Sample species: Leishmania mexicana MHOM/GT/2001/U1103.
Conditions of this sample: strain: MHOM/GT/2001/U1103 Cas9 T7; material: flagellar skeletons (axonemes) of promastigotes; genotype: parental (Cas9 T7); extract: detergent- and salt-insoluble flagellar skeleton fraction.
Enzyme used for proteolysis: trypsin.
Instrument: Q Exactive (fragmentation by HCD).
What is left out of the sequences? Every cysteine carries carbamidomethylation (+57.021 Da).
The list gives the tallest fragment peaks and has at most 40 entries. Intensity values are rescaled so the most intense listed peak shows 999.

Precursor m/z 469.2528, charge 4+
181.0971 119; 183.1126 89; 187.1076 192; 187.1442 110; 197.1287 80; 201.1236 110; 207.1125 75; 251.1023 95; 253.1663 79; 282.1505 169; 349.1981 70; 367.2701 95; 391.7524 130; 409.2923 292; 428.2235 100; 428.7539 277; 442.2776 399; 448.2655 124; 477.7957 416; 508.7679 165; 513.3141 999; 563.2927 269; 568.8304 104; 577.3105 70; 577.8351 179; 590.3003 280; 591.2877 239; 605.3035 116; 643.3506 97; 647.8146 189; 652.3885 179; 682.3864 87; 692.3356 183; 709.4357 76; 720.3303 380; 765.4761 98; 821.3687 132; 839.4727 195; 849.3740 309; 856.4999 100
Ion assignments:
a_2 187.1076
int PV 197.1287
y_7(2+) 391.7524
b_4 428.2235
y_8(2+) 442.2776
y_9(2+) 477.7957
y_5 513.3141
a_5 563.2927
y_11-H2O(2+) 568.8304
y_11(2+) 577.8351
b_5 591.2877
y_6-NH3 652.3885
a_6 692.3356
b_6 720.3303
y_7-NH3 765.4761
b_7 849.3740
Rank 1: DVRGYEEAATLRPVAAR
How sure: 99%
Mods: none; Share of listed intensity explained: 57%; Neutral mass: 1872.982 Da